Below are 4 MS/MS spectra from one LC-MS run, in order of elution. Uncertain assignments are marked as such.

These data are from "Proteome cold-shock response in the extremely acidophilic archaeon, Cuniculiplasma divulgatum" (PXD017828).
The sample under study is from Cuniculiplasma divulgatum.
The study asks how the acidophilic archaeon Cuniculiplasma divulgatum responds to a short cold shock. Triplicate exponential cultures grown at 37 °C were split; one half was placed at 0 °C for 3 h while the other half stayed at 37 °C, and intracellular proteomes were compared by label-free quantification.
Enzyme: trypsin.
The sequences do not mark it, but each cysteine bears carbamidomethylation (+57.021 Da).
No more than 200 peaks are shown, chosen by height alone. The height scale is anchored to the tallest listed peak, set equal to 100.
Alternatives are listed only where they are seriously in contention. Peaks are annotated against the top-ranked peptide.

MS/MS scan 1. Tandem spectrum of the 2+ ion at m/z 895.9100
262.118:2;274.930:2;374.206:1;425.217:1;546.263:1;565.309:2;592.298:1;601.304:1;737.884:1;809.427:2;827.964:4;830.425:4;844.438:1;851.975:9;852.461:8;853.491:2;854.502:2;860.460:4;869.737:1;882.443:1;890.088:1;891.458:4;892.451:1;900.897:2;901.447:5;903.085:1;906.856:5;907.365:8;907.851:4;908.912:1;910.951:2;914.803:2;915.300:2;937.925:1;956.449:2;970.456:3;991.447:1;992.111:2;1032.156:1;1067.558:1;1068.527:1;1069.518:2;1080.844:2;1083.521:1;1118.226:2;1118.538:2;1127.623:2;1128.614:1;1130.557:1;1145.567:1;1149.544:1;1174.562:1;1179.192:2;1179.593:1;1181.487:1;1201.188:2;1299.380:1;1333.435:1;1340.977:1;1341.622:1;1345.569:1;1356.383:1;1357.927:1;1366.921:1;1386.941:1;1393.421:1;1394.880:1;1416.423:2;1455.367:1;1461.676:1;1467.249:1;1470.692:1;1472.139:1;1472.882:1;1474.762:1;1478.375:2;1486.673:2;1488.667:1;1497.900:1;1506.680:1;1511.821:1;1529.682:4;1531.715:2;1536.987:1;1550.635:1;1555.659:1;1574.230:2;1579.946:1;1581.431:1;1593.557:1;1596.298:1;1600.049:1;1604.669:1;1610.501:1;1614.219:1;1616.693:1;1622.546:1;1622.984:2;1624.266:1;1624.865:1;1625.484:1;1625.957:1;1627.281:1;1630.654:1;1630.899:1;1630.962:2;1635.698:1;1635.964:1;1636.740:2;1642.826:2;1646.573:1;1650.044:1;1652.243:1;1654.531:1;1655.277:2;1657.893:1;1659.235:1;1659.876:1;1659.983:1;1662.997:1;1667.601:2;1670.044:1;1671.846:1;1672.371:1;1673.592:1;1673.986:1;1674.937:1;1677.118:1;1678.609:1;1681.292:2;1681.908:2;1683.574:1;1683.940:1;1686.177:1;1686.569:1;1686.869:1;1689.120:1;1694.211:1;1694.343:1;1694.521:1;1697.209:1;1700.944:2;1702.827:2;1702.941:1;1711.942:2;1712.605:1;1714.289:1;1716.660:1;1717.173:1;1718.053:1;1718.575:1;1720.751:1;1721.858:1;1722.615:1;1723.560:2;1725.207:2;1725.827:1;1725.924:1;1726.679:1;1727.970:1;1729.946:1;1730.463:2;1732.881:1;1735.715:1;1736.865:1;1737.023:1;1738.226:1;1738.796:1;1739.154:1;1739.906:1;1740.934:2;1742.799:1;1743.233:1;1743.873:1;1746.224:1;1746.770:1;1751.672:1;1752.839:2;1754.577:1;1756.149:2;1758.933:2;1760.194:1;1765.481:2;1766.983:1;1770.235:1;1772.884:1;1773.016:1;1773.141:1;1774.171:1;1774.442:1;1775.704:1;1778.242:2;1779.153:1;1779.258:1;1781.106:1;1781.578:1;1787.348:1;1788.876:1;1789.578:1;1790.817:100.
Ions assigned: 1790.817 -> prec | 1529.682 -> b13 | 970.456 -> y8 | 262.118 -> b2 | 1083.521 -> y9 | 425.217 -> y3 | 1341.622 -> y11 | 1616.693 -> b14
First choice: NFSTEEITDELSYSR (90%)
Explained intensity: 28%
Taxon: Cuniculiplasma divulgatum

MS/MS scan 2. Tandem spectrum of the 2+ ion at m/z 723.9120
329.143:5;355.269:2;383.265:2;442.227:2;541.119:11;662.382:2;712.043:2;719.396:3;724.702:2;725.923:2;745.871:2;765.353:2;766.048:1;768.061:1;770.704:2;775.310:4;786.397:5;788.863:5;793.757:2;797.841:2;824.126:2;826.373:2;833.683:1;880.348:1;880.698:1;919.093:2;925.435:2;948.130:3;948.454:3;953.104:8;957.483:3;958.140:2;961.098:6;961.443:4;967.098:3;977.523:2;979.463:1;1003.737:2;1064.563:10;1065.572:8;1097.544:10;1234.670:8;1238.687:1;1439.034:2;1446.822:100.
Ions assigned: 1446.822 -> prec | 1064.563 -> y10 | 1065.572 -> y10 M+1 | 1234.670 -> y12 | 355.269 -> a4 | 662.382 -> y6 | 977.523 -> y9 | 383.265 -> b4
First choice: VLGISVDTPFSLAK (90%)
Explained intensity: 55%
Taxon: Cuniculiplasma divulgatum

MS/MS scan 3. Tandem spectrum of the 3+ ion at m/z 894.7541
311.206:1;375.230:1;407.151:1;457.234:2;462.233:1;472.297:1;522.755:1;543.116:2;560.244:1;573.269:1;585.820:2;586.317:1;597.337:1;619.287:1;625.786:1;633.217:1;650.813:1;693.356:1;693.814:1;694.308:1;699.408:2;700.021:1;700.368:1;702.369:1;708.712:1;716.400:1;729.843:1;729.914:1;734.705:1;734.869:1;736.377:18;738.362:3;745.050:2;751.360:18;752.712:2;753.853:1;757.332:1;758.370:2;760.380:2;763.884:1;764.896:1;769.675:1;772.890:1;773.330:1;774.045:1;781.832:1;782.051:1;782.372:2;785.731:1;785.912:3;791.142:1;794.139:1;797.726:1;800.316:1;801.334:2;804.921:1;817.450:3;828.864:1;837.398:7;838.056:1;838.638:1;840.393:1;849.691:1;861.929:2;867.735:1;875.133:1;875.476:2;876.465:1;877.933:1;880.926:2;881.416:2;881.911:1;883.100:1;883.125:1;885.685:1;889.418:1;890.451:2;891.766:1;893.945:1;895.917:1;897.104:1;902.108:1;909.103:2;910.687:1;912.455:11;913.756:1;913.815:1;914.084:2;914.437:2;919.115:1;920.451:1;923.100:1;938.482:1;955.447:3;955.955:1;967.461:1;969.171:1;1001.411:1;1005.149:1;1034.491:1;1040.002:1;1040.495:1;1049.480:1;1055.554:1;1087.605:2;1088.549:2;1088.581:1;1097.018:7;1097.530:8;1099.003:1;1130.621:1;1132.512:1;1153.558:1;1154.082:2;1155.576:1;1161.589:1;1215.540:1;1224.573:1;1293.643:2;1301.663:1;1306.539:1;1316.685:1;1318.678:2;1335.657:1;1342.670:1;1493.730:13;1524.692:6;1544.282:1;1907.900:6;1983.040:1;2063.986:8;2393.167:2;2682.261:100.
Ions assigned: 2682.261 -> prec | 2063.986 -> y20 | 1097.018 -> y21++ | 837.398 -> y16++ | 1907.900 -> y18 | 880.926 -> y17++ | 2393.167 -> y23 | 1153.558 -> y22++ | 619.287 -> b6
First choice: GMTSIEGVFSGGDSTNMTHDLISAVR (60%)

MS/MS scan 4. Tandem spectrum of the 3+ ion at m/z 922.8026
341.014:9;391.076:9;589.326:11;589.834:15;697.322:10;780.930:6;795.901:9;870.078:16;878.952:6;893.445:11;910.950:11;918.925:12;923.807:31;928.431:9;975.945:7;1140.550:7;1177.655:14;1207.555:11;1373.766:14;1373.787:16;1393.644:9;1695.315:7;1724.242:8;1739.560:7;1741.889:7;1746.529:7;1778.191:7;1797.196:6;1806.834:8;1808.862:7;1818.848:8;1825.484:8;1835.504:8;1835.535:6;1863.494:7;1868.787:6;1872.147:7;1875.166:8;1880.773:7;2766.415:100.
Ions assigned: 2766.415 -> prec | 1373.766 -> y13 | 1177.655 -> y11 | 589.326 -> y11++ | 1207.555 -> b11 | 1393.644 -> b12
First choice: FFLDGSPDNTLWPVPLTVVYSDGVK (60%)